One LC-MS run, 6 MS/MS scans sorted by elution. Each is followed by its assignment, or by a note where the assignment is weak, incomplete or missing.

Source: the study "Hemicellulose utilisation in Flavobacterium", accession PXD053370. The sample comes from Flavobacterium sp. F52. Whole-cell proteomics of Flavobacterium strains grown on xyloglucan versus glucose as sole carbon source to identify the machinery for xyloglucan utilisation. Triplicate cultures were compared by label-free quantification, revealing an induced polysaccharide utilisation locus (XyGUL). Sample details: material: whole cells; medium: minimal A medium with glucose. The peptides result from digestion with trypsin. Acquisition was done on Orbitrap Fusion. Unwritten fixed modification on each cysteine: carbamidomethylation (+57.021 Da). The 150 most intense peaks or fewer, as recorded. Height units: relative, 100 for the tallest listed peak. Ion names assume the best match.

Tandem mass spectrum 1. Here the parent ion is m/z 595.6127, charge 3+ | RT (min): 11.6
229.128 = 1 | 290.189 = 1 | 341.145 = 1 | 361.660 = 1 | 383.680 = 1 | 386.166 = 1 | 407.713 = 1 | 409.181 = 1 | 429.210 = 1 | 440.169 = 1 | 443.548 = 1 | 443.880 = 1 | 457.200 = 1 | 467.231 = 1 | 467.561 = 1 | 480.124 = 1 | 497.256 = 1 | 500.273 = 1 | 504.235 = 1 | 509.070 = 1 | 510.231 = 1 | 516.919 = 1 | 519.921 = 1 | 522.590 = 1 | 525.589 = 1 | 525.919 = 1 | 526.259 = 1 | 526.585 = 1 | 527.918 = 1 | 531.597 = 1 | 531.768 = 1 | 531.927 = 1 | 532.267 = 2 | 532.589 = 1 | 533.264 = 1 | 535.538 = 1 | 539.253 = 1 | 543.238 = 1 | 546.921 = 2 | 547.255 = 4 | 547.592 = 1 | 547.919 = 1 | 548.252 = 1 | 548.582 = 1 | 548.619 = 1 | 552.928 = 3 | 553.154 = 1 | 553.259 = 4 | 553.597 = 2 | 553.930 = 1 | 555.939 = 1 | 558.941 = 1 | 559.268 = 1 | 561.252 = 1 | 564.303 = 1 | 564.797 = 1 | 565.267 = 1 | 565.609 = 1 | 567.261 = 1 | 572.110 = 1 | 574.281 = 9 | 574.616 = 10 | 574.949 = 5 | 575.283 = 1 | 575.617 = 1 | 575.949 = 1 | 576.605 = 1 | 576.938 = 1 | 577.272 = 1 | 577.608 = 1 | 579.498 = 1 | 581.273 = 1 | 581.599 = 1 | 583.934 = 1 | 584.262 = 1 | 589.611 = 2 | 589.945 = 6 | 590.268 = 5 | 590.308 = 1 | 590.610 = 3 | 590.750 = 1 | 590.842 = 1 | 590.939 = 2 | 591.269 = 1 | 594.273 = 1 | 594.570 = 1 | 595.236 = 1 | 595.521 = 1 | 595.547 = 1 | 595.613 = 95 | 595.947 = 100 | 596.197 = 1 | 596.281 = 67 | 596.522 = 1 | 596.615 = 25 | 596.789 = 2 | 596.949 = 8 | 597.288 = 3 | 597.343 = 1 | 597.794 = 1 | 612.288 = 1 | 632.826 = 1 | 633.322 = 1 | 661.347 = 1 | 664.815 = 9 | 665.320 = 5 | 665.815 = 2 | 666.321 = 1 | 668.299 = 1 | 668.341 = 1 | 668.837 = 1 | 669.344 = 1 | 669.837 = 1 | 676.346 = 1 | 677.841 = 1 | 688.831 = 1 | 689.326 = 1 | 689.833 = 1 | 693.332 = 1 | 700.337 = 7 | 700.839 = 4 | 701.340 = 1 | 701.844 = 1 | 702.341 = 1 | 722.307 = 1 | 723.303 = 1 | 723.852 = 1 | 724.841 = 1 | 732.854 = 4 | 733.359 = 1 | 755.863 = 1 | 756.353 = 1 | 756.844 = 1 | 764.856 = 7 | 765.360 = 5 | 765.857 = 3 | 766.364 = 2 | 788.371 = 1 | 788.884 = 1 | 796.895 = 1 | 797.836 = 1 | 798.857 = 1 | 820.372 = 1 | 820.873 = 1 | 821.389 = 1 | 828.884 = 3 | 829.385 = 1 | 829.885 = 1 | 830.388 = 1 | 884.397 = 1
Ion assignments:
409.181 → y_3 +M(+15.99)SR
722.307 → y_6 +PTD
361.660 → y_6++
531.768 → y_9++ +AIR
664.815 → y_11++ +HE
700.337 → y_12++ +A
764.856 → y_13++ +E
828.884 → y_14++ +Q
552.928 → y_14+++
576.605 → y_15+++ +A
386.166 → b_4
457.200 → b_5 +A
723.303 → b_7 +HE
532.267 → b_10++ +AIR
688.831 → b_13++ +PTD
668.341 → y_12-CH4SO++
732.854 → y_13-CH4SO++
755.863 → y_13-H2O++
756.353 → y_13-NH3++
820.372 → y_14-NH3++
440.169 → b_5-NH3
229.128 → a_3
574.281 → p-CH4SO+++
589.611 → p-H2O+++
589.945 → p-NH3+++
595.613 → p+++
553.259 → y_14+++ isotope
553.597 → y_14+++ 2nd isotope
553.930 → y_14+++ 3rd isotope
574.616 → p-CH4SO+++ isotope
574.949 → p-CH4SO+++ 2nd isotope
575.283 → p-CH4SO+++ 3rd isotope
576.938 → y_15+++ isotope
577.272 → y_15+++ 2nd isotope
577.608 → y_15+++ 3rd isotope
595.947 → p+++ isotope
596.281 → p+++ 2nd isotope
596.615 → p+++ 3rd isotope
665.320 → y_11++ isotope
700.839 → y_12++ isotope
701.340 → y_12++ 2nd isotope
701.844 → y_12++ 3rd isotope
733.359 → y_13-CH4SO++ isotope
765.360 → y_13++ isotope
765.857 → y_13++ 2nd isotope
766.364 → y_13++ 3rd isotope
820.873 → y_14-NH3++ isotope
829.385 → y_14++ isotope
829.885 → y_14++ 2nd isotope
830.388 → y_14++ 3rd isotope
Sequence: GAQEAHEAIRPTDM(+15.99)SR
Posterior probability: 90%
Mass error: -6.1 ppm; Bonds covered: 8 of 15; Precursor neutral mass: 1783.816 Da

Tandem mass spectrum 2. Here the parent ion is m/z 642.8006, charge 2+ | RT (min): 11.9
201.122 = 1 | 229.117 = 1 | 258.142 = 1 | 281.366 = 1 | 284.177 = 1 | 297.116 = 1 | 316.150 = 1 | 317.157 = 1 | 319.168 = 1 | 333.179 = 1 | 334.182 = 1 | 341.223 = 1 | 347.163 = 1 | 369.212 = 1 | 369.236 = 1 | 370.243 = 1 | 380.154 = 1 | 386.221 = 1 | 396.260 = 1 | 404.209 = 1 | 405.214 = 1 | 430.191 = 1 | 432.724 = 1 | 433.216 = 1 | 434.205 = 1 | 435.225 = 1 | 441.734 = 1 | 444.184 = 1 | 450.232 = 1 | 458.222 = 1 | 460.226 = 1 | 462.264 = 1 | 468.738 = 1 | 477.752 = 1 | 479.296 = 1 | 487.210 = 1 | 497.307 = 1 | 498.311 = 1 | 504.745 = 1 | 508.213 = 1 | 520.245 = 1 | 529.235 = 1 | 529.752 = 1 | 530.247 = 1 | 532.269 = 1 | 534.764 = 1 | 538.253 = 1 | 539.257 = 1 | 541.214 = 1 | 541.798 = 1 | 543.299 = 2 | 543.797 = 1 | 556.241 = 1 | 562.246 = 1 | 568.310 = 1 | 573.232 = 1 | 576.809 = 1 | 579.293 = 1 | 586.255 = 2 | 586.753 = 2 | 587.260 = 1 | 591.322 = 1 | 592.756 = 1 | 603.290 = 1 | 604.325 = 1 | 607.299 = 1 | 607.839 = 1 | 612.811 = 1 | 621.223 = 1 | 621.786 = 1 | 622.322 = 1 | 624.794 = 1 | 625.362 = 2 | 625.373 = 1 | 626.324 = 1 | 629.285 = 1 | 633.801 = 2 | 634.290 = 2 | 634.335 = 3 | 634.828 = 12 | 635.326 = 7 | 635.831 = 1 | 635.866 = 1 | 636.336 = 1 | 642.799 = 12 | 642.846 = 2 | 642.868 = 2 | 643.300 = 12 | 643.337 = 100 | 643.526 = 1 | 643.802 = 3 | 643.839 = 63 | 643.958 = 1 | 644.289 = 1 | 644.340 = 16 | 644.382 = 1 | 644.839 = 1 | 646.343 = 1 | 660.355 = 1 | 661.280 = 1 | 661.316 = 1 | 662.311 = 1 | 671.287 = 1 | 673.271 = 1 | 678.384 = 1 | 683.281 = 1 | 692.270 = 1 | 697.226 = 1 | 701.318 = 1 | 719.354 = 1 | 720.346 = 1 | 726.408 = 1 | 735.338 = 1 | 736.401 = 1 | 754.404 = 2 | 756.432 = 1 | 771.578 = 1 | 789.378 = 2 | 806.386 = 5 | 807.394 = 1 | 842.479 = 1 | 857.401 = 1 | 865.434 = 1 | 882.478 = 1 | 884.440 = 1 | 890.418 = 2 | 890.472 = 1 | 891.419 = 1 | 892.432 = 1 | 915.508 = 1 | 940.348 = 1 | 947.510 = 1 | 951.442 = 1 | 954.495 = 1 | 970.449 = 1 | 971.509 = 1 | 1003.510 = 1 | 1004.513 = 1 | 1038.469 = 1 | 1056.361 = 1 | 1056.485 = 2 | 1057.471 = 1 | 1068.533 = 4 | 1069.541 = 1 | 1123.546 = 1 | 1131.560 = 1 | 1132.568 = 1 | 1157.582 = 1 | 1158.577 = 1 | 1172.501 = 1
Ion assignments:
604.325 → y_5
719.354 → y_6 +D
806.386 → y_7 +S
1056.485 → y_9 +SY
586.255 → y_10++ +D
229.117 → b_2 +LD
316.150 → b_3 +S
951.442 → y_8-H2O
1038.469 → y_9-H2O
201.122 → a_2
633.801 → p-H2O++
634.290 → p-NH3++
642.799 → p++
586.753 → y_10++ isotope
587.260 → y_10++ 2nd isotope
643.300 → p++ isotope
643.802 → p++ 2nd isotope
807.394 → y_7 isotope
Sequence: LDSYSDEEKAK
Posterior probability: 99%
Mass error: -1.2 ppm; Bonds covered: 6 of 10; From protein: Arginine--tRNA ligase (argS, A0AAC9D229); Position in protein: 426-436; Precursor neutral mass: 1283.587 Da

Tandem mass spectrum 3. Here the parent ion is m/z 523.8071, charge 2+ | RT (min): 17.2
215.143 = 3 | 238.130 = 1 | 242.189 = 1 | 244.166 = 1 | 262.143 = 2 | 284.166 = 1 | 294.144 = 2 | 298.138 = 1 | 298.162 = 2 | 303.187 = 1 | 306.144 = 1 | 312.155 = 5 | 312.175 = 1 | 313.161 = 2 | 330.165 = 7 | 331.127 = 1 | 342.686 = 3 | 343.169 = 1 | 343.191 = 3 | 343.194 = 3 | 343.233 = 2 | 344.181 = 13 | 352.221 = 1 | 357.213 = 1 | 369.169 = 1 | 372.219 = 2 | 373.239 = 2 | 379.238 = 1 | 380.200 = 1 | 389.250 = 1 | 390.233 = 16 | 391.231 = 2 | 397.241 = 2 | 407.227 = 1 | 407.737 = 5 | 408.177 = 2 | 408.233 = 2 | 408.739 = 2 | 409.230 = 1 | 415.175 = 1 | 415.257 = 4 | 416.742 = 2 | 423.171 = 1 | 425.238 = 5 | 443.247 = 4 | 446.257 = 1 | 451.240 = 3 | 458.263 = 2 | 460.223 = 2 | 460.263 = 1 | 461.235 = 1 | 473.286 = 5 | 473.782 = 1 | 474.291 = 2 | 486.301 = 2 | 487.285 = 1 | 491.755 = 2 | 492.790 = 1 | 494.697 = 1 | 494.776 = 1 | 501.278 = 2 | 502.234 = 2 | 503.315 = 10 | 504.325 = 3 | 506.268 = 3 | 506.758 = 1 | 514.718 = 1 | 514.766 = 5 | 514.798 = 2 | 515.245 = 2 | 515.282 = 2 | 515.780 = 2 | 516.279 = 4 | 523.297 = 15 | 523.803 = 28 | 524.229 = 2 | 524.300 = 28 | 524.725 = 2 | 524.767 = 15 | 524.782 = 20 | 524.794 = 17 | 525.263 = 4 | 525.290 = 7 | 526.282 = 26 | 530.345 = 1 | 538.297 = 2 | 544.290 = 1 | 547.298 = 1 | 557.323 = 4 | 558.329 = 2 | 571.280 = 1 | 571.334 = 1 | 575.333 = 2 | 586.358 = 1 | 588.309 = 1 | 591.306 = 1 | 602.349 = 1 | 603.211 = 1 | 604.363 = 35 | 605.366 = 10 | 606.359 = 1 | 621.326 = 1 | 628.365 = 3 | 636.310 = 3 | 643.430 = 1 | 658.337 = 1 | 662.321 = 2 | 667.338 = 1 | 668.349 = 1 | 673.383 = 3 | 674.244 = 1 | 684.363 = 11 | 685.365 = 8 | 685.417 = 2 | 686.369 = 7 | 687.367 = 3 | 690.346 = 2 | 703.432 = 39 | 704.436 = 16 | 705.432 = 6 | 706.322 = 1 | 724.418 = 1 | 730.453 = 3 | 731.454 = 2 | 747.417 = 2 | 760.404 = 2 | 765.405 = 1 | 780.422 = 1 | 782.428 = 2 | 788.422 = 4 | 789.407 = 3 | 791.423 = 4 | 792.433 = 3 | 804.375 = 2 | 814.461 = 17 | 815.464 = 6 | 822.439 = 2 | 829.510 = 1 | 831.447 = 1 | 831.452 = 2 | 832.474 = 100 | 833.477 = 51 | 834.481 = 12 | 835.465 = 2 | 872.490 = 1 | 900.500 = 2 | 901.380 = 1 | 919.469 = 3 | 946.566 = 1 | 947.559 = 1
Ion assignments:
262.143 → y_2 +DK
390.233 → y_3 +K
503.315 → y_4 +I
604.363 → y_5 +T
703.432 → y_6 +V
352.221 → y_6++
832.474 → y_7 +E
416.742 → y_7++
473.286 → y_8++ +I
215.143 → b_2 +TI
344.181 → b_3 +E
443.247 → b_4 +V
544.290 → b_5 +T
900.500 → b_8 +IKD
372.219 → y_3-H2O
586.358 → y_5-H2O
685.417 → y_6-H2O
814.461 → y_7-H2O
407.737 → y_7-H2O++
408.233 → y_7-NH3++
425.238 → b_4-H2O
526.282 → b_5-H2O
514.798 → p-H2O++
523.803 → p++
312.155 → internal-EVT-H2O
330.165 → internal-EVT
343.233 → internal-TIK
357.213 → internal-IKD
313.161 → internal-EVT-H2O isotope
524.300 → p++ isotope
605.366 → y_5 isotope
704.436 → y_6 isotope
815.464 → y_7-H2O isotope
833.477 → y_7 isotope
834.481 → y_7 2nd isotope
Sequence: TIEVTIKDK
Posterior probability: 75%
Competing matches: TIEVTLKDK (prob. 25%)
Precursor neutral mass: 1045.600 Da

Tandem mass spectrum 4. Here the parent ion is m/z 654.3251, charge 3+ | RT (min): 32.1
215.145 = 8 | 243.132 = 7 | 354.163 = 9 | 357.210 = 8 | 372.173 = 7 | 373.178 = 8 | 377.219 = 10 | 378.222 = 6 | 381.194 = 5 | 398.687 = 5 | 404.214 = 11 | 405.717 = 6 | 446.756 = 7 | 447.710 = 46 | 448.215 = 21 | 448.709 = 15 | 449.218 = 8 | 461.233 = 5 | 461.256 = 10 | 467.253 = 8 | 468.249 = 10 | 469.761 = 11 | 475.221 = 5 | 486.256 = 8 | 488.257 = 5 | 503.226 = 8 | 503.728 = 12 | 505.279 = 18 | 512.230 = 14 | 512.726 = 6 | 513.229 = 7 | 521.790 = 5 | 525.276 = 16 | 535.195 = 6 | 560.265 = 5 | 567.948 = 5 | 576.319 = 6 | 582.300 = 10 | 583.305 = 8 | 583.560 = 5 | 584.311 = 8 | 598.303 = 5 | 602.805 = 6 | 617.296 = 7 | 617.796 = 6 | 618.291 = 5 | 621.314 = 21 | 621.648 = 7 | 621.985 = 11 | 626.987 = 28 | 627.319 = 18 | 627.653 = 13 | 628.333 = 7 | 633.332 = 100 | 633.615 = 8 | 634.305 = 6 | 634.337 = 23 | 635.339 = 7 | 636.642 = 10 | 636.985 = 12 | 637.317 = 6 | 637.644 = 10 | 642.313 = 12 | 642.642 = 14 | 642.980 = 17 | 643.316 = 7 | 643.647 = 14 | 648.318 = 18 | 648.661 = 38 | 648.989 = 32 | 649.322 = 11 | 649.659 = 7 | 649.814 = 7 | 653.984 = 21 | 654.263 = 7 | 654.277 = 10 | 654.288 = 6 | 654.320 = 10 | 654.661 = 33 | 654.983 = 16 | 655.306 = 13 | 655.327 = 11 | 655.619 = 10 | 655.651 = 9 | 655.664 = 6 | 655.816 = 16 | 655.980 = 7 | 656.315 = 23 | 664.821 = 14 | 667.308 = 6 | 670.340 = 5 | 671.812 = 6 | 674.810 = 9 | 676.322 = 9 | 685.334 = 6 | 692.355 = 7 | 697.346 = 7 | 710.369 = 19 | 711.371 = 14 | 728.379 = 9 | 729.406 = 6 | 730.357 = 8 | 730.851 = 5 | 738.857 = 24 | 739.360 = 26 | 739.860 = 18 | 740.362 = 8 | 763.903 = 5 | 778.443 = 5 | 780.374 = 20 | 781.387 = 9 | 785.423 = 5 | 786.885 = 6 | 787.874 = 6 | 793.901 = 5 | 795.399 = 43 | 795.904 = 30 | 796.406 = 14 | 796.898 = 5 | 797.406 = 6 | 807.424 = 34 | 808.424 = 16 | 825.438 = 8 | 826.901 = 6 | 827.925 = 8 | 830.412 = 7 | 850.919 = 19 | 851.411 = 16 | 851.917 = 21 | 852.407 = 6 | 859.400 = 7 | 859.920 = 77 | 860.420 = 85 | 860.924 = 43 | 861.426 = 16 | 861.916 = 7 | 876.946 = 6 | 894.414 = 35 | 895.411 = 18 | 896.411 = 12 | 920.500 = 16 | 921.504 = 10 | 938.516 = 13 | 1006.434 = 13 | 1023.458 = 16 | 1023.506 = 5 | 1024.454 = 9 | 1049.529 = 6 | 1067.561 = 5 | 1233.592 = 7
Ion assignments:
377.219 → y_3 +MVK
505.279 → y_4 +Q
576.319 → y_5 +A
633.332 → y_6 +G
780.374 → y_7 +M(+15.99)
894.414 → y_8 +N
447.710 → y_8++
1023.458 → y_9 +E
512.230 → y_9++
1233.592 → y_11 +PL
617.296 → y_11++
674.810 → y_12++ +D
738.857 → y_13++ +K
795.399 → y_14++ +L
859.920 → y_15++ +E
243.132 → b_2 +EI
372.173 → b_3 +E
728.379 → b_6 +LKD
825.438 → b_7 +P
938.516 → b_8 +L
469.761 → b_8++
1067.561 → b_9 +E
664.821 → b_11++ +NM(+15.99)
488.257 → y_4-NH3
830.412 → y_8-CH4SO
1006.434 → y_9-NH3
503.226 → y_9-H2O++
560.265 → y_10-NH3++
786.885 → y_14-NH3++
827.925 → y_15-CH4SO++
850.919 → y_15-H2O++
354.163 → b_3-H2O
467.253 → b_4-H2O
710.369 → b_6-H2O
807.424 → b_7-H2O
404.214 → b_7-H2O++
920.500 → b_8-H2O
525.276 → b_9-H2O++
582.300 → b_10-H2O++
656.315 → b_11-NH3++
648.318 → p-H2O+++
357.210 → internal-LKD
486.256 → internal-ELKD
448.215 → y_8++ isotope
512.726 → y_9++ isotope
513.229 → y_9++ 2nd isotope
617.796 → y_11++ isotope
634.337 → y_6 isotope
635.339 → y_6 2nd isotope
711.371 → b_6-H2O isotope
739.360 → y_13++ isotope
739.860 → y_13++ 2nd isotope
740.362 → y_13++ 3rd isotope
795.904 → y_14++ isotope
796.406 → y_14++ 2nd isotope
808.424 → b_7-H2O isotope
860.420 → y_15++ isotope
860.924 → y_15++ 2nd isotope
861.426 → y_15++ 3rd isotope
895.411 → y_8 isotope
896.411 → y_8 2nd isotope
921.504 → b_8-H2O isotope
1024.454 → y_9 isotope
Sequence: EIELKDPLENM(+15.99)GAQMVK
Posterior probability: 99%
Mass error: -5.6 ppm; Bonds covered: 13 of 16; Precursor neutral mass: 1959.953 Da

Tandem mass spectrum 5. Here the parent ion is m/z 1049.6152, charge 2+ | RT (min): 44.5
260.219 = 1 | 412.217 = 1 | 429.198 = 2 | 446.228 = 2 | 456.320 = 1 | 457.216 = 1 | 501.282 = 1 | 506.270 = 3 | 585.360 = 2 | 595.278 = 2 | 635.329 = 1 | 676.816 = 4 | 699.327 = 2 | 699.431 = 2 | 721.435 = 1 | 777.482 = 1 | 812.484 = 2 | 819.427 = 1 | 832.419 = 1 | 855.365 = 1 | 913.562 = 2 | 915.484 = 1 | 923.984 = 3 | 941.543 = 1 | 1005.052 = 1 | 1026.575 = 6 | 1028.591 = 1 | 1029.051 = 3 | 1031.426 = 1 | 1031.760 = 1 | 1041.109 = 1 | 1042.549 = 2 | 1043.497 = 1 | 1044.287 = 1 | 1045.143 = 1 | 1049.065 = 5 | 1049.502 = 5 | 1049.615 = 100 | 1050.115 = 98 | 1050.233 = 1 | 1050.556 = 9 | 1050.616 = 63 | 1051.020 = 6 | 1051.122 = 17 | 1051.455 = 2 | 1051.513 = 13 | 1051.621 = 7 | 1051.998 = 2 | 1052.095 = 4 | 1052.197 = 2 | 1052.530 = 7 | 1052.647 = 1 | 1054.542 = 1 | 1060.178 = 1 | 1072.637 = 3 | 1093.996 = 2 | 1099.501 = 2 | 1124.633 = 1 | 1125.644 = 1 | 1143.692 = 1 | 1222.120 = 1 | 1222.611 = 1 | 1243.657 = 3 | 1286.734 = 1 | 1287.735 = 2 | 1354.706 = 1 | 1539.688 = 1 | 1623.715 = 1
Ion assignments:
1072.637 → y_10
1286.734 → y_12 +VD
456.320 → b_4
585.360 → b_5 +E
812.484 → b_7 +NI
1026.575 → b_9 +VD
1041.109 → p-NH3++
1049.615 → p++
1050.115 → p++ isotope
1050.616 → p++ 2nd isotope
1051.122 → p++ 3rd isotope
1287.735 → y_12 isotope
Sequence: KITIENIVDPSIIGGFILR
Posterior probability: 60%
Competing matches: something unlisted (prob. 40%)
Precursor neutral mass: 2097.216 Da

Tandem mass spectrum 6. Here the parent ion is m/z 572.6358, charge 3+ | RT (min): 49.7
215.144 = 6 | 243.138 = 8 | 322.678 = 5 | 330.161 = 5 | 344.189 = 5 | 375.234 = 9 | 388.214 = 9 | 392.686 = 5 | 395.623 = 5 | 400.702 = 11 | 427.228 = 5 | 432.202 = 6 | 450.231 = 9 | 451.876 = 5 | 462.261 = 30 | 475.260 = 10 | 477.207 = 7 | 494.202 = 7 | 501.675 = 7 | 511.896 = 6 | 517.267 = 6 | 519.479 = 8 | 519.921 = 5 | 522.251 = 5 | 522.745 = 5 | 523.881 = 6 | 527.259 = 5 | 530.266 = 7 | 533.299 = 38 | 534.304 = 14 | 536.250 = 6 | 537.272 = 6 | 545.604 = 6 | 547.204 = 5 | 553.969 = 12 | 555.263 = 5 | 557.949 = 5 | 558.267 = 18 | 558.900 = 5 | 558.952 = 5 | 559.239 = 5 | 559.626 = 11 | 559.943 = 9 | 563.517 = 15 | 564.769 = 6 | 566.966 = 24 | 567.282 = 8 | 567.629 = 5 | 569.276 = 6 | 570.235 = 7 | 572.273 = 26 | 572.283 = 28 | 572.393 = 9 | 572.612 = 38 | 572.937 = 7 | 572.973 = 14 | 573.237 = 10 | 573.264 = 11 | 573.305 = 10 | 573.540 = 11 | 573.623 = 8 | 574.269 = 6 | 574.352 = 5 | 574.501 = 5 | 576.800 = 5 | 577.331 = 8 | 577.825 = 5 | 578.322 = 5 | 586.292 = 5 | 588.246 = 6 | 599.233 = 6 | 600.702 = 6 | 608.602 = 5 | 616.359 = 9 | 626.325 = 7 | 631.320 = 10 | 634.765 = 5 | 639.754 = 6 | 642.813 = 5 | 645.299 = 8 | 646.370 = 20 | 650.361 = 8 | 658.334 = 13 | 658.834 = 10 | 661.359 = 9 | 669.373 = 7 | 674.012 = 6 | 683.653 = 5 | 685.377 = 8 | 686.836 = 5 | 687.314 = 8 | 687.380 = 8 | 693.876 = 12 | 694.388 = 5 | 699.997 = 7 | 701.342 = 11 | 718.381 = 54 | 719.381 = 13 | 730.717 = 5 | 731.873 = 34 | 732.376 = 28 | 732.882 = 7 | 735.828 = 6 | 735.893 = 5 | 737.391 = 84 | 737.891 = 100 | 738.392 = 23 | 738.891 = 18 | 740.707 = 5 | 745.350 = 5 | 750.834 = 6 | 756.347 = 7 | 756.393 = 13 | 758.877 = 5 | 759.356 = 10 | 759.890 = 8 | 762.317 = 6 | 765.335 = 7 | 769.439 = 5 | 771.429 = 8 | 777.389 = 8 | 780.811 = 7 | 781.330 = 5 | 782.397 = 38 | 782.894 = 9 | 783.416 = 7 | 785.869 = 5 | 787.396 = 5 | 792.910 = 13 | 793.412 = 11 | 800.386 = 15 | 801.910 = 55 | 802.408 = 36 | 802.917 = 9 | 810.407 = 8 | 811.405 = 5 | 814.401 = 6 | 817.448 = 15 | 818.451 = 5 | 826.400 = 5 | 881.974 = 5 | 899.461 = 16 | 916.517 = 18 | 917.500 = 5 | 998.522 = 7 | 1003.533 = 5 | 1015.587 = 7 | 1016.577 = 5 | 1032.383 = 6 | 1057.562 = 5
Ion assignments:
375.234 → y_3 +SIR
462.261 → y_4 +S
533.299 → y_5 +A
661.359 → y_6 +Q
718.381 → y_7 +G
817.448 → y_8 +V
916.517 → y_9 +V
1015.587 → y_10 +V
650.361 → y_12++ +FH
693.876 → y_13++ +S
737.391 → y_14++ +S
801.910 → y_15++ +E
243.138 → b_2 +LE
330.161 → b_3 +S
800.386 → b_7
400.702 → b_7++
899.461 → b_8 +V
450.231 → b_8++
998.522 → b_9 +V
792.910 → y_15-H2O++
566.966 → p-NH3+++
534.304 → y_5 isotope
719.381 → y_7 isotope
737.891 → y_14++ isotope
738.392 → y_14++ 2nd isotope
738.891 → y_14++ 3rd isotope
793.412 → y_15-H2O++ isotope
802.408 → y_15++ isotope
818.451 → y_8 isotope
Sequence: LESSFHVVVGQASSIR
Posterior probability: 99%
Mass error: -8.5 ppm; Bonds covered: 12 of 15; From protein: Cell division protein FtsA (ftsA, A0A444W1T8); Position in protein: 153-168; Precursor neutral mass: 1714.886 Da